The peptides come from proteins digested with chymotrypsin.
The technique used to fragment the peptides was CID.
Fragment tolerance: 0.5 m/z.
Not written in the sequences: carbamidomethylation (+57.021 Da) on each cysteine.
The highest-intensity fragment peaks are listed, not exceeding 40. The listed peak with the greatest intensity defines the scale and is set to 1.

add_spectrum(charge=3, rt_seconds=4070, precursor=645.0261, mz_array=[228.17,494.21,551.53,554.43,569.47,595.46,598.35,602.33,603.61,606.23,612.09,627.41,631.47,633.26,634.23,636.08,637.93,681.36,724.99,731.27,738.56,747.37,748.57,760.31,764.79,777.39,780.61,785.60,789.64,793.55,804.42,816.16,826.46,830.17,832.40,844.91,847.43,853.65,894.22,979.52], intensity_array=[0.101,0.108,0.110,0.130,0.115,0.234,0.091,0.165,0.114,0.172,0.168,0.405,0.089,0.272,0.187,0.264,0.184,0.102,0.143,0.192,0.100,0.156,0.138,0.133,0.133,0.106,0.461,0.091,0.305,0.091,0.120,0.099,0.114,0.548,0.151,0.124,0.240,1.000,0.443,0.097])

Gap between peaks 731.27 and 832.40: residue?
The observed gap, 101.13, agrees with the residue mass of threonine (T), 101.05.

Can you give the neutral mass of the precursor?
Using (m/z − 1.00728) × 3, the mass is 1932.056 Da.

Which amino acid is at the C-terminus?
Residue: glutamine (Q).

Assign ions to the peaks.
228.17  b2
551.53  b9²⁺
554.43  y9²⁺
569.47  y14³⁺
598.35  b5
602.33  y5
612.09  y10²⁺ or y15³⁺
724.99  y12²⁺
731.27  y6
780.61  b13²⁺
789.64  y13²⁺
826.46  b7
830.17  b14²⁺
832.40  y7
853.65  y14²⁺
894.22  b15²⁺
979.52  y8

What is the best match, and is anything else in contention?
VQKEILDKFTEEVVKQ
How sure: almost certain

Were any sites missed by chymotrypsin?
The enzyme failed to cut after L6 and F9, giving a count of 2.

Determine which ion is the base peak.
m/z: 853.65 | Ion: y14²⁺ | Description: the last 14 residues (KEILDKFTEEVVKQ), charge 2+